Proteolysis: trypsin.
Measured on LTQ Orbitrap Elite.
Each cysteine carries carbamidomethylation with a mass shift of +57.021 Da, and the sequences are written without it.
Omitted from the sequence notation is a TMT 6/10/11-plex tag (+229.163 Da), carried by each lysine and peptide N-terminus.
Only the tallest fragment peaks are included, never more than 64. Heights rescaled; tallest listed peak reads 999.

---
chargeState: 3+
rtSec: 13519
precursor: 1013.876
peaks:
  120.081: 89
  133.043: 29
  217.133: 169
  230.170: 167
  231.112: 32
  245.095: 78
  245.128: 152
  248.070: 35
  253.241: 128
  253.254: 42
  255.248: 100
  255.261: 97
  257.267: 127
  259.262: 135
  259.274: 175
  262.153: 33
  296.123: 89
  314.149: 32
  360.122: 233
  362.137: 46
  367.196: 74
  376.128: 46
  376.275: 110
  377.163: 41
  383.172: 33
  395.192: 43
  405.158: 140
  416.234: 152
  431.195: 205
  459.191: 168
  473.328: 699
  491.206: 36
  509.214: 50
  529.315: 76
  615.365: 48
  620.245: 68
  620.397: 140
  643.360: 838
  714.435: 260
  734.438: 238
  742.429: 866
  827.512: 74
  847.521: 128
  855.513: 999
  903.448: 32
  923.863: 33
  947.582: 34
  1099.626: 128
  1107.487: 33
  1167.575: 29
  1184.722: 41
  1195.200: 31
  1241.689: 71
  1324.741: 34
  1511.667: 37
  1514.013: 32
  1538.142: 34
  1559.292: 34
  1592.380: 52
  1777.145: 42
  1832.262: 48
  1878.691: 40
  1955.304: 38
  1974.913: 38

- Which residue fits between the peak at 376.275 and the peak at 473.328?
  Subtraction gives 97.053, which matches the residue mass of proline (P) (97.053).

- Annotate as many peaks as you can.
  376.28 y1, 473.33 y2, 620.40 y3, 734.44 y4, 847.52 y5, 416.23 b2, 529.32 b3, 643.36 b4, 742.43 b5, 855.51 b6, 1099.63 b8, 615.37 a4, 714.44 a5, 827.51 a6, 217.13 int(PF-28), 245.10 int(PM(ox)), 245.13 int(PF), 248.07 int(CS), 360.12 int(PM(ox)D), 362.14 int(M(ox)DV), 376.13 int(CSQ), 405.16 int(PFC), 459.19 int(PM(ox)DV), 620.25 int(PFCSQ), 120.08 imm F, 133.04 imm C(cam), 230.17 whole tag

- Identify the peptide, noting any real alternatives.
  {"ADLNVLPFCSQFIPM(ox)DVINFPK": "99%"}

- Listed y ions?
  y1, y2, y3, y4 and y5.

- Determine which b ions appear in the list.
  b2, b3, b4, b5, b6 and b8.

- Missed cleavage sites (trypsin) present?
  No, none.

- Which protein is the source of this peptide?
  Formyltetrahydrofolate dehydrogenase (MGAL_10B092201A, A0A8B6EX80), residues 98 to 119.